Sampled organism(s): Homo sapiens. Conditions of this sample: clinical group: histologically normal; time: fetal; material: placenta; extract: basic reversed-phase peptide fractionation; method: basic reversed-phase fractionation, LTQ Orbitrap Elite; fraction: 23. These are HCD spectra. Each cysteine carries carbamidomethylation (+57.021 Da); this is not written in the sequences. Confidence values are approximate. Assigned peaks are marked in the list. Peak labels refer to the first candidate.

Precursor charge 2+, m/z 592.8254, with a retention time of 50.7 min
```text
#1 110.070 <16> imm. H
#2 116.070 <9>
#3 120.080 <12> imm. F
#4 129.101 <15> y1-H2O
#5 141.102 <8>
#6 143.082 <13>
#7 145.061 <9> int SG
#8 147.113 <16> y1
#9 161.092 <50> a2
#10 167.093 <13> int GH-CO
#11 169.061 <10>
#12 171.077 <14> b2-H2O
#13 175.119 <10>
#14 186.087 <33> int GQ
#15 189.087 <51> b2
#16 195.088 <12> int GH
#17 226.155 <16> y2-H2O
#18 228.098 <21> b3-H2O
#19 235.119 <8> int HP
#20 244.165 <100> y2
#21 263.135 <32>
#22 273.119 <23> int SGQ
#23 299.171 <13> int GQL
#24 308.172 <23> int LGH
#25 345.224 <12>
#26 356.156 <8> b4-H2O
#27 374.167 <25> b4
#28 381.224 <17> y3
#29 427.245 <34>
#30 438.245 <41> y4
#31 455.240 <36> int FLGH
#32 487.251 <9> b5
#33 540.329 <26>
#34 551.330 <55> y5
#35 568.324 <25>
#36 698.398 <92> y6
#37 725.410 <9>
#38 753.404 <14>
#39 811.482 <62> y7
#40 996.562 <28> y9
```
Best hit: TSGQLFLGHPK
Posterior probability: 0.99
Elemental formula: C54H85N15O15; Share of listed intensity explained: 80%; Bond coverage: 8 of 10; Protein match: Plasma alpha-L-fucosidase (FUCA2, Q9BTY2); Precursor neutral mass: 1183.636 Da